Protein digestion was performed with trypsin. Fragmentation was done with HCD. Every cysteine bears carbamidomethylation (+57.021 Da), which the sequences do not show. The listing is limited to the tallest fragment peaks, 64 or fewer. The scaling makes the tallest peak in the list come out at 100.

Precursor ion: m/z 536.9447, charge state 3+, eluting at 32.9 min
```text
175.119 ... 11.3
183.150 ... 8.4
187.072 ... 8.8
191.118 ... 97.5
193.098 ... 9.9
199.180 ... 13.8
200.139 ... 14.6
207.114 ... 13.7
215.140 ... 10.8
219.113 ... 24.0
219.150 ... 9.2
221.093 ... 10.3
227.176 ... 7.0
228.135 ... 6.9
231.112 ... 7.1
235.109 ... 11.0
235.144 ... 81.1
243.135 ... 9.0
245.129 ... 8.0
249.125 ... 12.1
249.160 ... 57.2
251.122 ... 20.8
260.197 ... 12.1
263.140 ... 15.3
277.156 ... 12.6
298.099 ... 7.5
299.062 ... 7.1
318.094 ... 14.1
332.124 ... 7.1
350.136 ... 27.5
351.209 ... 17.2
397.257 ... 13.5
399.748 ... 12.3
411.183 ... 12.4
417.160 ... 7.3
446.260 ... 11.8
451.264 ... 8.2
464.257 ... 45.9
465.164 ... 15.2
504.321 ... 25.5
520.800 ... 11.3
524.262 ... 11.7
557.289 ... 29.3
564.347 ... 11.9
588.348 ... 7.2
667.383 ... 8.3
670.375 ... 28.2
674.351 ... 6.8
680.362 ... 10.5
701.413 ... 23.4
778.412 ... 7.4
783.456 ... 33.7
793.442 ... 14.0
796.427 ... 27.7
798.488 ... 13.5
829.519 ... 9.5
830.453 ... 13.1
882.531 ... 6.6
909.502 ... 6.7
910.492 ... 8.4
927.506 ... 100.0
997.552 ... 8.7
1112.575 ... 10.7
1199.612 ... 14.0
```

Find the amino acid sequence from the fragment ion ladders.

For precursor m/z 536.9447 and charge 3+: neutral mass 1607.812 Da.

y series read C-terminus first; origin at water plus a proton (19.018):
y2 260.197: +241.179 = a gap that may be K + L/I (this step gives no order)
y3 397.257: +137.060 = H
y4 557.289: +160.032 = C(+57.02)
y5 670.375: +113.086 = L/I
y6 783.456: +113.081 = L/I
y7 882.531: +99.075 = V
y8 997.552: +115.021 = D
y9 1112.575: +115.023 = D
y10 1199.612: +87.037 = S
From the last y ion up to MH+: 409.21 = residues left unassigned

Combined: [409.21 Da]SDDVLLCH[241.179 Da]. These steps give only the mass of each gap. I and L are not distinguished.

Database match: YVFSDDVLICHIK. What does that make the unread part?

409.21 = YVF (calculated 409.200)
241.179 = IK (calculated 241.179)
The whole peptide comes to 1607.802 Da, against 1607.812 measured.

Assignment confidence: 0.99
Ion assignments: {"235.144": "a2", "245.129": "b2-H2O", "260.197": "y2", "263.140": "b2", "318.094": "int(SDD)", "332.124": "int(FSD-H2O)", "350.136": "int(FSD)", "397.257": "y3", "411.183": "int(ICH)", "417.160": "int(SDDV)", "465.164": "int(FSDD)", "557.289": "y4", "670.375": "y5", "783.456": "y6", "882.531": "y7", "997.552": "y8", "1112.575": "y9", "1199.612": "y10"}